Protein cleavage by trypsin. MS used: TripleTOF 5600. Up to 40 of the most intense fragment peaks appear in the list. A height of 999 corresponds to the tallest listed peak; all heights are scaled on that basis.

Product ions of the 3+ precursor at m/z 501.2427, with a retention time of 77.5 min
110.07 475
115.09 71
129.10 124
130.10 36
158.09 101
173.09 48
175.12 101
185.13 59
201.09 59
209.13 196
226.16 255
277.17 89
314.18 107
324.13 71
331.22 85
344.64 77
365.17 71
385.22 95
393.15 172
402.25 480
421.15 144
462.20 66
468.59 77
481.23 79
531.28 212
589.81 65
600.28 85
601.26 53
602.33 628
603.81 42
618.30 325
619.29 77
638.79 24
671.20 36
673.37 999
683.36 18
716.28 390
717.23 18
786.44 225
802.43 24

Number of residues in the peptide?
It contains 14 residues.

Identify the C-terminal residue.
Arginine, R.

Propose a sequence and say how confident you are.
- KPS(ph)GEHIAAEAGVR	99%

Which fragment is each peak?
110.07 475 imm(H)
115.09 71 n/a
129.10 124 n/a
130.10 36 n/a
158.09 101 y1-NH3
173.09 48 n/a
175.12 101 y1
185.13 59 internal IA
201.09 59 internal AE
209.13 196 b2-NH3
226.16 255 b2
277.17 89 n/a
314.18 107 y3-NH3
324.13 71 internal GEH
331.22 85 n/a
344.64 77 n/a
365.17 71 a3
385.22 95 y4-NH3
393.15 172 b3
402.25 480 y4
421.15 144 n/a
462.20 66 n/a
468.59 77 prec-H3PO4^3
481.23 79 b5-H3PO4
531.28 212 y5
589.81 65 y12-H3PO4^2
600.28 85 n/a
601.26 53 n/a
602.33 628 y6
603.81 42 n/a
618.30 325 b6-H3PO4
619.29 77 n/a
638.79 24 y12^2
671.20 36 n/a
673.37 999 y7
683.36 18 n/a
716.28 390 b6
717.23 18 n/a
786.44 225 y8
802.43 24 b8-H3PO4